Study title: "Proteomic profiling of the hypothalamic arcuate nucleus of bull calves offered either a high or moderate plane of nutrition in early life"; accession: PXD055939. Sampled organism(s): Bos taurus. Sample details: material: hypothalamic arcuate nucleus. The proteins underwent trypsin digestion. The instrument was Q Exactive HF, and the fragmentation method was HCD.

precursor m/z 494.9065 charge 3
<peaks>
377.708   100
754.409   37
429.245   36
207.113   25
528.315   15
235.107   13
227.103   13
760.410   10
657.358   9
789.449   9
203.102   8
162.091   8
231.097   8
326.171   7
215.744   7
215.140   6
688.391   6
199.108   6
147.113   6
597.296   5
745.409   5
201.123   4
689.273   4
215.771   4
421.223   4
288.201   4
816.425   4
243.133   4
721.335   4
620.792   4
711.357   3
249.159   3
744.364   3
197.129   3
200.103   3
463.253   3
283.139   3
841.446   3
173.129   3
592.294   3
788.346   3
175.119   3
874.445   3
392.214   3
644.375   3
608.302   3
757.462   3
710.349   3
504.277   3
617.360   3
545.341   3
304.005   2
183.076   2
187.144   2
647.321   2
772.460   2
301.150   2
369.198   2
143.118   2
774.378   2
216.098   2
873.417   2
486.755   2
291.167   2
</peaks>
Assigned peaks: y1 (147.11), y3 (291.17), y4 (392.21), y5 (463.25), y6 (592.29), y7 (721.34), y11²⁺ (620.79), b2 (243.13), b5-H2O (597.30), b6-H2O (744.36), b7-H2O (873.42), a2 (215.14)
Proposed peptides:
#1 EIDRTFEEATGSK (confidence 0.90)
Monoisotopic mass: 1481.6998 Da
Share of listed intensity explained: 9%
Protein: 1-phosphatidylinositol 4,5-bisphosphate phosphodiesterase delta-1 (PLCD1, P10895)
Location: 213-225
Species: Bos taurus
Neutral mass: 1481.698 Da
Residues whose order the peaks leave open: E1-I2, D3-F6, G11-S12
Looks chimeric with: AQTAISELR/2 at m/z 494.77, with y1 (175.12), b2 (200.10), y2 (288.20), b3 (301.15), y4 (504.28), y5 (617.36), y7 (789.45)